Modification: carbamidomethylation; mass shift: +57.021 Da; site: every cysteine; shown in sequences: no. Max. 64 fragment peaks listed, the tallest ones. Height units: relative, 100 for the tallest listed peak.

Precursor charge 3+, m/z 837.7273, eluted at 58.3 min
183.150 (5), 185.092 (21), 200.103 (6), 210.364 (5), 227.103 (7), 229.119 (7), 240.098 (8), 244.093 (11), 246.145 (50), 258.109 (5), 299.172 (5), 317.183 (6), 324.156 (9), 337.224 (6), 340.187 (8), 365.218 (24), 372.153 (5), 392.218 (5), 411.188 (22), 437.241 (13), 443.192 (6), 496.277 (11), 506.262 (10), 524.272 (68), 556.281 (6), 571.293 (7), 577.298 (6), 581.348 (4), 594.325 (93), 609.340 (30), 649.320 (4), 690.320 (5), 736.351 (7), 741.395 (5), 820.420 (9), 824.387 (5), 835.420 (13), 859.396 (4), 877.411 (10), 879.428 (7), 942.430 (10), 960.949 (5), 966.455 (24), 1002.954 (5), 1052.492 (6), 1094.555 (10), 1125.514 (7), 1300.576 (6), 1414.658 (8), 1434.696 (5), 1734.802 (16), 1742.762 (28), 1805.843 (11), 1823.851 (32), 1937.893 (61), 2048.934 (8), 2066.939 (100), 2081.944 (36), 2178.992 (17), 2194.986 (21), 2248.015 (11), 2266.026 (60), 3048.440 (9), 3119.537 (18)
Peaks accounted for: y(2)+ +VQ = 246.15, y(3)+ +A = 317.18, b(2)+ +SP = 185.09, b(4)+ +PE = 411.19, b(5)+ +L = 524.27, b(7)+ +PD = 736.35, b(8)+ +V = 835.42, b(9)+ +M = 966.46, b(10)+ +K = 1094.56, b(13)+ +PQD = 1434.70, b(18)+ = 1823.85, b(19)+ +N = 1937.89, b(20)+ +E = 2066.94, b(21)+ +Q = 2194.99, b(22)+ +A = 2266.03, y(2)-NH3+ = 229.12, y(3)-H2O+ = 299.17, b(5)-H2O+ = 506.26, b(16)-H2O++ = 824.39, b(17)-H2O+ = 1734.80, b(18)-H2O+ = 1805.84, b(20)-H2O+ = 2048.93, b(22)-H2O+ = 2248.02, a(5)+ = 496.28, internal QA = 200.10, internal PE = 227.10, internal EQ-H2O = 240.10, internal QD = 244.09, internal EQ = 258.11, internal PPE = 324.16, internal PEL = 340.19, internal NEQ = 372.15, internal PPEL = 437.24, internal ANEQ = 443.19, internal PDVMK = 571.29, internal PPELPD = 649.32
Best match: SPPELPDVMKPQDSGSSANEQAVQ
Estimated confidence: almost certain
Formula: C104H167N29O41S | Monoisotopic mass: 2510.1595 Da | Cleavages seen: 13 of 23 | Source protein: Elongin-B (ELOB, Q15370) | Location: 95-118 | Species: Homo sapiens | Measured neutral mass: 2510.160 Da | Order taken from the database: S1-P2, P3-E4, P6-D7, P11-D13, S14-A18, V23-Q24

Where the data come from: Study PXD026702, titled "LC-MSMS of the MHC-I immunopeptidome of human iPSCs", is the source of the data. organism=Homo sapiens. Conditions of this sample: strain: Fibro-iPSC; material: cells; treatment: untreated; extract: MHC class I immunoprecipitation (W6/32). No protease was used to prepare these peptides. Instrument | Q Exactive HF.